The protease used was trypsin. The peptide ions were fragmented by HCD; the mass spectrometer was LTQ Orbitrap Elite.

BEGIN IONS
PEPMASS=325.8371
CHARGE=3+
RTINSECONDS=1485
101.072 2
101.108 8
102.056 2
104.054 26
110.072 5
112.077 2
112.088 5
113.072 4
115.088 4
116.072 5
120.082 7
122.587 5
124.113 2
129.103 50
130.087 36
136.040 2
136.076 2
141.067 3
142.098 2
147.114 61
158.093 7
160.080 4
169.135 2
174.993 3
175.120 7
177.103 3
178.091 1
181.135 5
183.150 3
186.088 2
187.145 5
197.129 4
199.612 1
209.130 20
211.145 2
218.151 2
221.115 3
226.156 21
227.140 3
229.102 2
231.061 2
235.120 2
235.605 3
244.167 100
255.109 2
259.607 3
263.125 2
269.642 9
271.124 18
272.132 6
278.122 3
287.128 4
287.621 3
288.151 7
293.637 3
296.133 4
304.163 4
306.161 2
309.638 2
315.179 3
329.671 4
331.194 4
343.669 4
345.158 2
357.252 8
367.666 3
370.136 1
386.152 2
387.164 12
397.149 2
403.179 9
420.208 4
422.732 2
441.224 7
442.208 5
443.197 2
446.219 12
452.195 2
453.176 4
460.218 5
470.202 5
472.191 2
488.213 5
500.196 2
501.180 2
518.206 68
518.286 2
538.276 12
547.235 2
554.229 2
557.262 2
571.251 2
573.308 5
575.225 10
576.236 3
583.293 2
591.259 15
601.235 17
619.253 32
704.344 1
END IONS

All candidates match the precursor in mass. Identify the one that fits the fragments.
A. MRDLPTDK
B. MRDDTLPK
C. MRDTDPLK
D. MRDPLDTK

Option B: MRDDTLPK. Matched b and y ions stand at 4 for A, 10 for B, 6 for C and 4 for D.

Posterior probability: 0.99
Fragment annotation: 147.114 is y1, 244.167 is y2, 122.587 is y2++, 357.252 is y3, 422.732 is y7++, 288.151 is b2, 403.179 is b3, 518.206 is b4, 259.607 is b4++, 619.253 is b5, 129.103 is y1-H2O, 130.087 is y1-NH3, 226.156 is y2-H2O, 227.140 is y2-NH3, 271.124 is b2-NH3, 386.152 is b3-NH3, 500.196 is b4-H2O, 501.180 is b4-NH3, 591.259 is a5, 183.150 is LP-CO internal, 211.145 is LP internal, 231.061 is DD internal, 387.164 is RDD internal, 488.213 is RDDT internal, 101.108 is imm(K), 104.054 is imm(M), 112.088 is imm(R-NH3)